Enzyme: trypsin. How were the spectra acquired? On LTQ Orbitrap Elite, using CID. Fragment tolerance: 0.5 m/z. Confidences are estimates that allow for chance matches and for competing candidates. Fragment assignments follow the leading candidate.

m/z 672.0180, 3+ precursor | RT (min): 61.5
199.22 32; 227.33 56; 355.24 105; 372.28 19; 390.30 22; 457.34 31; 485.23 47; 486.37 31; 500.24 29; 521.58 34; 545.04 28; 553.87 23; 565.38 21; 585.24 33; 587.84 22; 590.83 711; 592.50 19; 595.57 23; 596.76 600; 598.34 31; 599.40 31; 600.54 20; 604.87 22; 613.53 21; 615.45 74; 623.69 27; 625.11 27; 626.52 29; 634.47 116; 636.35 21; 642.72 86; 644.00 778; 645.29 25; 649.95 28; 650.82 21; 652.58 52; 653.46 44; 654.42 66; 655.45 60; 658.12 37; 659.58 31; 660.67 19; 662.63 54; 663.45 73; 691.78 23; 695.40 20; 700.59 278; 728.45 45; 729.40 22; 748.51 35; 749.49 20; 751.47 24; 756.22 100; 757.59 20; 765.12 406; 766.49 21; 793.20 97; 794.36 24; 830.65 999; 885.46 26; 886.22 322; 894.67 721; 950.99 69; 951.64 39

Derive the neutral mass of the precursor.
Mass (neutral) 2013.032 Da, computed as (m/z − 1.00728) × 3.

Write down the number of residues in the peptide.
Number of residues: 18.

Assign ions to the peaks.
- a(2), 199.22
- b(2), 227.33
- b(3), 355.24
- y(4), 390.30
- y(11)^2, 595.57
- y(16)^3, 596.76
- b(5), 615.45
- b(11)^2 or y(17)^3, 634.47
- y(12)^2, 644.00
- y(13)^2, 700.59
- b(6), 728.45
- y(14)^2, 765.12
- y(15)^2, 830.65
- y(16)^2, 894.67

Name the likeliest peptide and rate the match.
ILQMEIPFSHAEIDAATK [0.99]

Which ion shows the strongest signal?
What appears at m/z 830.65 is y(15)^2, namely the last 15 residues (MEIPFSHAEIDAATK), charge 2+.

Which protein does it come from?
Branched-chain-amino-acid aminotransferase (ilvE, A0A1E7YWG9), residues 68 to 85.

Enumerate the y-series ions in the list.
y4, y11, y12, y13, y14, y15 and y16.